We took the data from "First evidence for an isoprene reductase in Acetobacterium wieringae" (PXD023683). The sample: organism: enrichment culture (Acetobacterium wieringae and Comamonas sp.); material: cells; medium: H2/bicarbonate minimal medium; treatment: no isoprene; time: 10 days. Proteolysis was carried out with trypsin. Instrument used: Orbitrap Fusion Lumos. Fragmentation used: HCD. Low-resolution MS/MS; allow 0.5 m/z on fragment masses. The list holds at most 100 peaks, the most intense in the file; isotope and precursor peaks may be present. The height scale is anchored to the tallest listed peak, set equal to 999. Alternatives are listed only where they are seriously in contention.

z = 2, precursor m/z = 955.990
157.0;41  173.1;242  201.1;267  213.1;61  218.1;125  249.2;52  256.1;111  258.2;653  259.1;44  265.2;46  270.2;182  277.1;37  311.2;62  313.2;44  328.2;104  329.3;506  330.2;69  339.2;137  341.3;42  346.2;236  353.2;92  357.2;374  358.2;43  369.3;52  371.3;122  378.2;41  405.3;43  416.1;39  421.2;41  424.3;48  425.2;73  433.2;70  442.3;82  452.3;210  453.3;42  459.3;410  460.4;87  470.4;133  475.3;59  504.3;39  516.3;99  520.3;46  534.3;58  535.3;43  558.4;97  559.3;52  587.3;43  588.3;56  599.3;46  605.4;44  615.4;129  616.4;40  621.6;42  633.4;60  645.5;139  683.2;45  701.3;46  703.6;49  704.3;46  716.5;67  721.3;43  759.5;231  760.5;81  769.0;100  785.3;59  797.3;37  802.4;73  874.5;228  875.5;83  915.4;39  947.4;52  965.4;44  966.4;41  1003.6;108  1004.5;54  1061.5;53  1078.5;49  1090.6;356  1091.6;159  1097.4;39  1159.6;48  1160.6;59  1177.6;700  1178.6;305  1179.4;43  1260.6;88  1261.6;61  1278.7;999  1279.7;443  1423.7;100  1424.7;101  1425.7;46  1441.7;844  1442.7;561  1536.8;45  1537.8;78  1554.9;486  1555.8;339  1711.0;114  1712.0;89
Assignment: TVGVLYTSSEDNSVIQAK
ID confidence: 0.99
Lower-ranked matches: -
Modified residues: none; Monoisotopic mass: 1909.9633 Da; Intensity explained: 79%; Bonds covered: 15 of 17; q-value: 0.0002
Matched peaks: 218.1: y_2, 346.2: y_3, 459.3: y_4, 558.4: y_5, 645.5: y_6, 759.5: y_7, 874.5: y_8, 1003.6: y_9, 1090.6: y_10, 1177.6: y_11, 1278.7: y_12, 1441.7: y_13, 1554.9: y_14, 1711.0: y_16, 201.1: b_2, 258.2: b_3, 357.2: b_4, 470.4: b_5, 633.4: b_6, 328.2: y_3-18, 1159.6: y_11-18, 1160.6: y_11-17, 1260.6: y_12-18, 1423.7: y_13-18, 1424.7: y_13-17, 1536.8: y_14-18, 769.0: y_14-18^2+, 339.2: b_4-18, 452.3: b_5-18, 615.4: b_6-18, 716.5: b_7-18, 173.1: a_2, 329.3: a_4, 605.4: a_6, 442.3: a_5 or y_4-17, 358.2: b_4 M+1, 460.4: y_4 M+1, 760.5: y_7 M+1, 875.5: y_8 M+1, 1004.5: y_9 M+1, 1091.6: y_10 M+1, 1178.6: y_11 M+1, 1279.7: y_12 M+1, 1425.7: y_13-17 M+1, 1442.7: y_13 M+1, 1555.8: y_14 M+1, 1712.0: y_16 M+1